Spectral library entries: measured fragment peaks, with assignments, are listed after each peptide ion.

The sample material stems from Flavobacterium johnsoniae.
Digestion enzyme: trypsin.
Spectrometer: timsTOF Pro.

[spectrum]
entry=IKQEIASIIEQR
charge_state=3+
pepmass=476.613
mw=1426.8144
#mass	Intensity	Annotation
240.136	5
303.179	20	y2
362.723	5
370.244	5	b3
414.198	16
425.207	7
431.767	7
432.223	32	y3
434.180	7
437.255	6
481.256	11
484.324	6
493.313	5
499.288	12	b4
525.303	5
527.284	6	y4-H2O
529.260	7
535.293	4
545.305	100	y4
555.320	5
580.312	7
612.376	10	b5
657.351	11
658.385	29	y5
664.367	6
667.342	18
685.365	12
742.419	4
743.366	8
745.413	16	y6
752.431	13	b7-H2O
766.402	5
767.405	8
771.441	16
816.468	25	y7
852.367	11
867.510	6
883.531	7	b8
1060.467	11
1296.728	7	y11-H2O
Conf.: secure

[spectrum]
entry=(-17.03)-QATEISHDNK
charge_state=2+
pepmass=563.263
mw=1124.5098
#mass	Intensity	Annotation
225.092	5
237.098	4
253.095	5	internal HD
266.118	7	b3-H2O
360.191	4
367.166	7	b7-NH3++
376.187	4	y3
395.156	23	b4-H2O
413.169	17	b4
429.218	5
454.772	6
464.712	5
498.236	5
500.795	4
513.242	12	y4
517.253	4
526.262	6
531.791	4
545.254	5
554.257	6	precursor-H2O++
554.820	5
565.289	7
567.248	4
583.261	27
600.275	61	y5
602.256	10
667.297	5
678.296	9
696.333	6	y6-NH3
713.347	28	y6
741.212	6
824.378	14	y7-H2O
842.384	6	y7
865.364	19	b8
886.406	6
943.460	6	y8
945.424	8
981.423	4
1010.486	5
1125.526	100	precursor
Conf.: secure

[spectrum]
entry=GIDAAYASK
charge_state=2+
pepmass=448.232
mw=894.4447
#mass	Intensity	Annotation
284.123	3
286.136	4
305.183	12	y3
322.181	8
375.163	3
393.172	7
401.156	3
416.205	5
420.220	7
421.170	10	internal DAAY
468.246	20	y4
471.203	2
488.185	3
492.209	12
531.239	6
539.284	18	y5
548.284	3
565.275	17
589.313	3
604.285	3
605.262	5
610.324	20	y6
610.521	3
613.247	3
622.294	87
633.329	4
639.328	3
665.270	3
676.332	3
694.319	7
704.366	8
707.337	6	y7-H2O
721.364	32
725.348	100	y7
783.377	3
808.395	9
809.336	4
817.441	4
877.384	5
894.516	4
Conf.: secure

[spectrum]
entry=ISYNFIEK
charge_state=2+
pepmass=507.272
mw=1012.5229
#mass	Intensity	Annotation
276.156	10	y2
334.147	6
341.148	4
347.137	5	internal SYN-H2O
365.146	4	internal SYN
407.225	12
412.766	5
414.167	4
425.173	8
446.258	4
456.289	4
464.282	6
467.197	5
476.214	8
489.246	7
489.800	5
504.245	5	internal NFIE
512.220	4
536.313	6	y4
539.251	5
554.242	4
572.394	4
580.278	10
596.239	6
608.273	5	b5-NH3
621.304	7
624.742	6
633.327	7	y5-NH3
650.348	7	y5
672.358	7
684.471	7
713.307	4
726.388	6
785.521	9
813.415	31	y6
815.396	9
862.461	6
882.389	4
900.437	100	y7
900.529	5
Conf.: secure